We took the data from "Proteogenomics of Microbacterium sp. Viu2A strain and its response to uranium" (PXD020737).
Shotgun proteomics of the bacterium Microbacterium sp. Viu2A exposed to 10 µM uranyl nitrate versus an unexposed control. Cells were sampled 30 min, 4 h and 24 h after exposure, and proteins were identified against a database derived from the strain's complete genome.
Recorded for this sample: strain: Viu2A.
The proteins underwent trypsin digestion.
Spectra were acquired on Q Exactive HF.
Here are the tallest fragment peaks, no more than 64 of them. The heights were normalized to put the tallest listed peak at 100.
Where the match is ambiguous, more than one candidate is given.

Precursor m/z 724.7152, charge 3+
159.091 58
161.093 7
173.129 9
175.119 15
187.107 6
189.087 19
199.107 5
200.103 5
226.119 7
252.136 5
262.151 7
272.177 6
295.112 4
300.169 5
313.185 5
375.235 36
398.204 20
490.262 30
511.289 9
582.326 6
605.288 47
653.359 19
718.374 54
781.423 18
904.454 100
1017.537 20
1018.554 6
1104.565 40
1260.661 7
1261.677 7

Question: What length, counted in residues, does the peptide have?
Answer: 21 amino acid residues.

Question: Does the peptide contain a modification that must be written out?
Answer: None to report.

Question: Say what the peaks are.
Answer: 175.12 (y1+), 262.15 (y2+), 375.24 (y3+), 490.26 (y4+), 605.29 (y5+), 718.37 (y6+), 904.45 (y7+), 1017.54 (y8+), 1104.57 (y9+), 1260.66 (y11+), 189.09 (b2+), 161.09 (a2+), 187.11 (int. VS), 199.11 (int. TP), 200.10 (int. AQ), 272.18 (int. IW-CO), 300.17 (int. IW), 313.19 (int. AQL), 398.20 (int. PTAQ), 511.29 (int. PTAQL), 582.33 (int. PTAQLA), 159.09 (Imm-W)

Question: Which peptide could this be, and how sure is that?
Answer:
1. STPTAQLAAAGVSIWLDDLSR, probability 0.99